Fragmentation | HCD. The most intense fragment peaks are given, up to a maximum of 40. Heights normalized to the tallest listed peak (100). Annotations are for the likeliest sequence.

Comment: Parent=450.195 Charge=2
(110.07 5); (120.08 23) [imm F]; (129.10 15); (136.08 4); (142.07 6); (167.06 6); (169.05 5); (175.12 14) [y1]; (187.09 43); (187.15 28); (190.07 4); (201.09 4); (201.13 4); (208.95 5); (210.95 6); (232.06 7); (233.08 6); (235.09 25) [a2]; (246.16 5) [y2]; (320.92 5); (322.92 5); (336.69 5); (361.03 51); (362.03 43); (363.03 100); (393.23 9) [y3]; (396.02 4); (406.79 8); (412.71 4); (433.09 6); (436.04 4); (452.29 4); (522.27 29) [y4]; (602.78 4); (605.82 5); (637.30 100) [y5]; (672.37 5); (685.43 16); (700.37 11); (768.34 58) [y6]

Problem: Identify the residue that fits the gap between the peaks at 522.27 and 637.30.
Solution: Measured gap 115.03 versus residue mass 115.03: a match to aspartate (D).

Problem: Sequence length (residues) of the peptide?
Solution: 7 amino acid residues.

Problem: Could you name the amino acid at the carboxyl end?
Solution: Residue: arginine (R).

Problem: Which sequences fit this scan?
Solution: MMDEFAR
Match confidence: high, 99%

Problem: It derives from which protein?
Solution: Guided entry of tail-anchored proteins factor 1 (GET1, O00258), residues 65 to 71.

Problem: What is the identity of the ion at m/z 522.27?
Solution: For m/z 522.27, the assignment is y4: the last 4 residues (EFAR), charge 1+.

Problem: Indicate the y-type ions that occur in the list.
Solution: y1, y2, y3, y4, y5 and y6.